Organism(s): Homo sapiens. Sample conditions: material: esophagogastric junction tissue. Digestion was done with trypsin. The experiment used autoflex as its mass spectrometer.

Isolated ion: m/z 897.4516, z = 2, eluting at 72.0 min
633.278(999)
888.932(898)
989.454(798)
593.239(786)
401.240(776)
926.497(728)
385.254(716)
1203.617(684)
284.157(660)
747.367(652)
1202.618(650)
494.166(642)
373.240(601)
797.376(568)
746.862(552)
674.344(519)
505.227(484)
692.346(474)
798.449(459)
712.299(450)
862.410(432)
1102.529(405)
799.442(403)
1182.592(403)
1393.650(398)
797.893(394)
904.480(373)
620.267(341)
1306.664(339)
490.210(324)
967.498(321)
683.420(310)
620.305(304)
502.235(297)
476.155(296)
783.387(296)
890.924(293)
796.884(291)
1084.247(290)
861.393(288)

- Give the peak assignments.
  b(3)-H2O 284.157
a(4) 373.240
b(4) 401.240
y(4) 505.227
y(5) 633.278
b(7)-H2O 674.344
b(7) 692.346
y(13)²⁺ 746.862
y(13)²⁺+i 747.367
y(14)²⁺ 797.376
y(7) 861.393
p-NH3²⁺ 888.932
y(8) 989.454
y(9) 1102.529
y(12) 1393.650

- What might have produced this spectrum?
  LSTVGSFLQDLQNEDK
Confidence in the match: firm, 99%
Alternative assignments: n/a

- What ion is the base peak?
  At m/z 633.278 the ion is y(5), which denotes the last 5 residues (QNEDK), charge 1+.